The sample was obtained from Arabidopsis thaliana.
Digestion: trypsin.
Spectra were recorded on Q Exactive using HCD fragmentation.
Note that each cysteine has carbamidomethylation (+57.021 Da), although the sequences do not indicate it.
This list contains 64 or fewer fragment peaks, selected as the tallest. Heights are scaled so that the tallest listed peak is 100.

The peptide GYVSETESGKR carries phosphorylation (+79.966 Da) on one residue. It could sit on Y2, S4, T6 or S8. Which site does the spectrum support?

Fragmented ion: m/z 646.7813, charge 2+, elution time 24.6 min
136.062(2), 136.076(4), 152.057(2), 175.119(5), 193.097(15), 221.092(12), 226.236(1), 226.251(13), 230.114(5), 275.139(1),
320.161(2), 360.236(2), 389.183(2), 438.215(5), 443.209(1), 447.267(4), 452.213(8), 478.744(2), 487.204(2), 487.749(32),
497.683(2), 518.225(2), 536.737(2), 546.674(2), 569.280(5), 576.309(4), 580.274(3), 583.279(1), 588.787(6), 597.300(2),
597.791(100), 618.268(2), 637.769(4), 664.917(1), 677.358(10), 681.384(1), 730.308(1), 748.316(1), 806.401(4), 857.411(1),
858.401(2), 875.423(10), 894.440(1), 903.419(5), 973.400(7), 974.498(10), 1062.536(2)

The ion evidence from b2 at 221.092, b3 at 320.161 and y8 at 973.400 matches a modified S4 and not a modification on Y2. Putting the modification on S4 matches y6 at 677.358 and y7 at 806.401; putting it on T6 does not. Placement on S4 fits y4 at 447.267, y6 at 677.358 and y7 at 806.401; placement on S8 does not. The peptide is GYVS(+79.97)ETESGKR, with the modification on S4.

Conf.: confident
Annotated peaks:
* 136.076 = immonium Y
* 175.119 = y1
* 193.097 = a2
* 221.092 = b2
* 320.161 = b3
* 360.236 = y3
* 389.183 = b4-H3PO4
* 438.215 = y8-H3PO4^2
* 447.267 = y4
* 487.204 = y8^2
* 487.749 = y9-H3PO4^2
* 518.225 = b5-H3PO4
* 536.737 = y9^2
* 569.280 = y10-H3PO4^2
* 576.309 = y5
* 597.791 = p-H3PO4^2
* 618.268 = y10^2
* 637.769 = p-H2O^2
* 677.358 = y6
* 748.316 = b7-H3PO4
* 806.401 = y7
* 875.423 = y8-H3PO4
* 973.400 = y8
* 974.498 = y9-H3PO4